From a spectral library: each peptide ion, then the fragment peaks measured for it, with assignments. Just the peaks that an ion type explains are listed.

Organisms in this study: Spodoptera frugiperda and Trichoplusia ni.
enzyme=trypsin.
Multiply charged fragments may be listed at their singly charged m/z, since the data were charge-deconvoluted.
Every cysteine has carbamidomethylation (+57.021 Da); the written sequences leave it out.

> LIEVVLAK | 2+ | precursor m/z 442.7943
	199.1802;1.000 [a2]
	658.4122;0.415 [y6]
	328.1861;0.351 [internal EVV]
	147.1126;0.327 [y1]
	331.2333;0.314 [y3]
	218.1495;0.283 [y2]
	129.1022;0.269 [y1-H2O]
	229.1178;0.247 [internal EV]
	227.1750;0.166 [b2]
	130.0862;0.158 [y1-NH3]
	430.3018;0.151 [y4]
	310.1752;0.123 [internal EVV-H2O]
	529.3714;0.115 [y5]
	201.1230;0.105 [y2-NH3]
	243.1333;0.093 [internal IE]
	342.2013;0.085 [internal IEV]
	771.4952;0.081 [y7]
	640.4023;0.074 [y6-H2O]
	200.1388;0.060 [y2-H2O]
	213.1594;0.060 [internal VL]
	185.1645;0.056 [internal VL-CO]
	215.1384;0.055 [internal IE-CO]
	199.1438;0.049 [internal VV]
Conf.: almost certain

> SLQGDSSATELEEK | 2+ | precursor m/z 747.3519
	173.1286;1.000 [a2]
	1165.5212;0.326 [y11]
	1275.5707;0.266 [y12-H2O]
	201.1235;0.245 [b2]
	518.2828;0.214 [y4]
	993.4725;0.177 [y9]
	819.4097;0.168 [y7]
	276.1551;0.167 [y2]
	387.1877;0.156 [y3-H2O]
	258.1449;0.130 [y2-H2O]
	147.1129;0.129 [y1]
	906.4407;0.126 [y8]
	1276.5563;0.117 [y12-NH3]
	405.1990;0.117 [y3]
	129.1024;0.116 [y1-H2O]
	647.3280;0.093 [y5]
	301.1145;0.077 [internal QGD]
	1108.4961;0.076 [y10]
	186.0873;0.067 [internal QG]
	130.0864;0.066 [y1-NH3]
	242.1501;0.048 [internal LQ]
	243.1326;0.041 [internal EL]
	329.1823;0.039 [b3]
	372.1785;0.037 [internal ELE]
	1147.5055;0.036 [y11-H2O]
Conf.: almost certain